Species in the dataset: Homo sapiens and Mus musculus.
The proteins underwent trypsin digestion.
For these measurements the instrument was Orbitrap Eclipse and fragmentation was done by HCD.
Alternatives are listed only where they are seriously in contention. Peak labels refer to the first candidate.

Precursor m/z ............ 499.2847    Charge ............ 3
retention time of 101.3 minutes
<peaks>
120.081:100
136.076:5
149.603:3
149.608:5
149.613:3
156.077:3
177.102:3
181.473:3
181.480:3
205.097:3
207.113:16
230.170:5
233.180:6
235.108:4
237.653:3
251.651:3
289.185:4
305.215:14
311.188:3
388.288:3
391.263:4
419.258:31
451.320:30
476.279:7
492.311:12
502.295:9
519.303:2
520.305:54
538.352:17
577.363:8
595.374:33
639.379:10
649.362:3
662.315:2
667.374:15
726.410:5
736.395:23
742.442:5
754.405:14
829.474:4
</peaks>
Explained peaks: [(451.32, "y1"), (538.35, "y2"), (595.37, "y3"), (742.44, "y4"), (829.47, "y5"), (419.26, "b1"), (520.31, "b2"), (667.37, "b3"), (754.41, "b4"), (577.36, "y3-18"), (289.19, "y3-18^2+"), (502.30, "b2-18"), (649.36, "b3-18"), (736.40, "b4-18"), (391.26, "a1"), (492.31, "a2"), (639.38, "a3"), (726.41, "a4"), (177.10, "FG-28 internal"), (205.10, "FG internal"), (207.11, "FS-28 internal"), (235.11, "FS internal"), (120.08, "immonium F"), (305.22, "intact tag")]
Best match: (+304.21)-NTFSFGSK(+304.21)
Posterior probability: 0.99
Molecular formula: C56[13C]14H108N12[15N]4O19
Calculated monoisotopic mass: 1494.8328 Da
Intensity explained: 88%
Protein: E3 SUMO-protein ligase RanBP2 (Ranbp2, Q9ERU9)
Species: Mus musculus
Observed mass: 1494.832 Da